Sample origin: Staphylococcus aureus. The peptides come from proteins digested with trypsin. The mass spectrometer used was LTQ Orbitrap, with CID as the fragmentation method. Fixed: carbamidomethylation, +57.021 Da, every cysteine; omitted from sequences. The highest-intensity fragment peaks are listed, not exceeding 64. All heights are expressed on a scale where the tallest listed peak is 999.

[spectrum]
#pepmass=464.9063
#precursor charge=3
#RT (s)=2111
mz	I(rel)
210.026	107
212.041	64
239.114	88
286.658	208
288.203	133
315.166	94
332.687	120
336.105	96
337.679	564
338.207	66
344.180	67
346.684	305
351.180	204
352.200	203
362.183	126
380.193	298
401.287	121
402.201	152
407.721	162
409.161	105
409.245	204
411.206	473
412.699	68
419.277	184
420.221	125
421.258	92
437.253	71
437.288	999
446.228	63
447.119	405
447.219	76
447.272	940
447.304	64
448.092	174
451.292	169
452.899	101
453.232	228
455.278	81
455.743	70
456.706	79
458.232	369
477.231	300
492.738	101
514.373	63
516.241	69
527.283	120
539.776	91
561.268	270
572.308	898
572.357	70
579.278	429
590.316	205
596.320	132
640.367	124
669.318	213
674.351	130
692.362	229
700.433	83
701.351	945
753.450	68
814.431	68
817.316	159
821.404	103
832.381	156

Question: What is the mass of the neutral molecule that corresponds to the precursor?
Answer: Evaluating 3 × (m/z − 1.00728) gives 1391.697 Da.

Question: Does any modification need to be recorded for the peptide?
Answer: No, none.

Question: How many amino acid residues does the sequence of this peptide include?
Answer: 11 amino acid residues.

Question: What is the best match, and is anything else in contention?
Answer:
1) SNIYTLEYYVK - 0.99

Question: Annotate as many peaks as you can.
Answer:
mz,ion
286.658,y4^2
315.166,b3
344.180,internal TLE
351.180,y5^2
407.721,y6^2
409.245,y3
539.776,y8^2
561.268,b5-18
572.308,y4
579.278,b5
596.320,y9^2
674.351,b6-18
692.362,b6
701.351,y5
814.431,y6
821.404,b7

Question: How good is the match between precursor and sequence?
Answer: Computed m/z 464.9064, giving -0.2 ppm error.

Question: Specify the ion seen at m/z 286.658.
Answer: m/z 286.658 = y4^2; the last 4 residues (YYVK), charge 2+.